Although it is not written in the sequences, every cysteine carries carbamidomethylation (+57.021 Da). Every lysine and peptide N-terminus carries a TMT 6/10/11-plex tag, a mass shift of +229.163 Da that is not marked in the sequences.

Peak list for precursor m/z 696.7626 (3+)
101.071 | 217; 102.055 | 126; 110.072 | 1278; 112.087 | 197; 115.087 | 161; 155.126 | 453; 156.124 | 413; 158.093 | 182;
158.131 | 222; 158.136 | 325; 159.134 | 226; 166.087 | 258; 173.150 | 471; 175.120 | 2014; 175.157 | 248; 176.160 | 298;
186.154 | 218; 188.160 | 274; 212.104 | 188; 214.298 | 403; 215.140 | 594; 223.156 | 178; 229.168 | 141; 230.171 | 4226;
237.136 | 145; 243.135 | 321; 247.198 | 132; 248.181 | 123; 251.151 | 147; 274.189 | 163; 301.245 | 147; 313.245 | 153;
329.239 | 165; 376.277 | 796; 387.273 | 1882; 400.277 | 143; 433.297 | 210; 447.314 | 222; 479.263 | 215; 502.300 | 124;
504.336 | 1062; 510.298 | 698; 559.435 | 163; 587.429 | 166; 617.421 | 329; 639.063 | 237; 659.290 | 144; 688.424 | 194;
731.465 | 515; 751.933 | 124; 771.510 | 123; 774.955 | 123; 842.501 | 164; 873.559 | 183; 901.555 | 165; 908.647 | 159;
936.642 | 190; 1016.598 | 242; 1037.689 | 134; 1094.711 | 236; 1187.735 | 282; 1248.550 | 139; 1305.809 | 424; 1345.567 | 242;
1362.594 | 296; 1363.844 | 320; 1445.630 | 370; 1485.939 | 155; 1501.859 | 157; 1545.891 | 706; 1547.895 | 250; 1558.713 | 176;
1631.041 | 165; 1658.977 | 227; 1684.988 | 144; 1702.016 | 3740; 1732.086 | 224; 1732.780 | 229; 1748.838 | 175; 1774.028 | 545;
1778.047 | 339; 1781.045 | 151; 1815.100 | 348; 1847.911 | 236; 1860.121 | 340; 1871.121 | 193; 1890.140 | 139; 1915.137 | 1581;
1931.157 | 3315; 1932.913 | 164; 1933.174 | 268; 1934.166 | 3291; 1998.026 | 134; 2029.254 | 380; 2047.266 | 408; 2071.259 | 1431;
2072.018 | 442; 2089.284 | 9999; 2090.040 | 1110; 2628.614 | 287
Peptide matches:
1. KGQENLKTDLVR (secure)
Monoisotopic mass: 2087.2671 Da
Precursor error: -0.6 ppm
Backbone bonds with an ion: 7 of 11
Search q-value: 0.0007
From protein: Striatin-4 (STRN4, Q9NRL3)
Measured neutral mass: 2087.266 Da
Identified fragments: 175.12: y1; 274.19: y2; 387.27: y3; 502.30: y4; 1187.74: y8; 1501.86: y11; 587.43: b1; 901.56: b4; 1485.94: b7; 1702.02: b9; 1815.10: b10; 158.09: y1-NH3; 1684.99: b9-NH3; 842.50: b9-H2O^2; 559.44: a1; 873.56: a4; 101.07: Imm-Q; 102.06: Imm-E; 112.09: Imm-R-NH3; 230.17: intact tag

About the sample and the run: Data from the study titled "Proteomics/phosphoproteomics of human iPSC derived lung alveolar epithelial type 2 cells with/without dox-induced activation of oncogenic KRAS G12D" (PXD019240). Sample: Homo sapiens. Conditions of this sample: strain: iPSC line with NKX2-1 GFP and SFTPC tdTomato reporters; material: iPSC-derived alveolar epithelial type 2 cells; genotype: doxycycline-inducible KRAS G12D in AAVS1; extract: whole proteome; tmt mix: doxycycline vs vehicle. Proteins were digested with trypsin. Analysis was carried out on Q Exactive HF-X. Fragment m/z values are singly charged equivalents where a charge could be assigned, and as recorded otherwise.